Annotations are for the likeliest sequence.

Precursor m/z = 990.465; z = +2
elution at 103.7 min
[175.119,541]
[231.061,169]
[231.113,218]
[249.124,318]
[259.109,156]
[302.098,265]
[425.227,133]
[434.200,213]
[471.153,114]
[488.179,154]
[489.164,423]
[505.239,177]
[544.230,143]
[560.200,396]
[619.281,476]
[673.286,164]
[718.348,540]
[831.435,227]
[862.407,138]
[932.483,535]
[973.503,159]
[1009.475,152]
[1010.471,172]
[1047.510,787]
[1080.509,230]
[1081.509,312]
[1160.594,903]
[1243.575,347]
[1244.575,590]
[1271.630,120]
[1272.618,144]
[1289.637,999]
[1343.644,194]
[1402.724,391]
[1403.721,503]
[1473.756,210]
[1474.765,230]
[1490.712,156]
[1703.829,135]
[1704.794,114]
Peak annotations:
ion	m/z
y12	1289.637
y11	1160.594
y10	1047.510
b11-H2O	1244.575
y1	175.119
y7	718.348
y9	932.483
y13 isotope	1403.721
y6	619.281
b4-H2O	489.164
b5-H2O	560.200
y13	1402.724
a2	249.124
int(N(deam)DA)	302.098
y14 isotope	1474.765
y8	831.435
y4	434.200
y14	1473.756
b12-H2O	1343.644
y5	505.239
int(N(deam)D)	231.061
b6-H2O	673.286
b2-H2O	259.109
y12-NH3	1272.618
y12-H2O	1271.630
Assignment: EFN(deam)DALELDTIVNASGDR, 95%
Modified residues: deamidation on N3 | Chemical formula: C83H130N22O34 | Calculated mass: 1978.9120 Da | Intensity explained: 78% | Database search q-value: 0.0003 | Taxon: Bombyx mori | Order not shown by the fragments: E1-D4, S15-D17

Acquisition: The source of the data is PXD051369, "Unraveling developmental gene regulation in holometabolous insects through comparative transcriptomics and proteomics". The sample was obtained from Bombyx mori. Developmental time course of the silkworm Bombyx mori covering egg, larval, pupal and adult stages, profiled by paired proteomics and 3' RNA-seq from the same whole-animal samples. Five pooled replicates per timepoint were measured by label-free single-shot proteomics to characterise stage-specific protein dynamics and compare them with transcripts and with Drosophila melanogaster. The sample: material: whole animal; time: pupa, day 3 post-pupation; stage: pupa. enzyme=trypsin. Fragmentation by HCD; spectra measured on Orbitrap Exploris 480.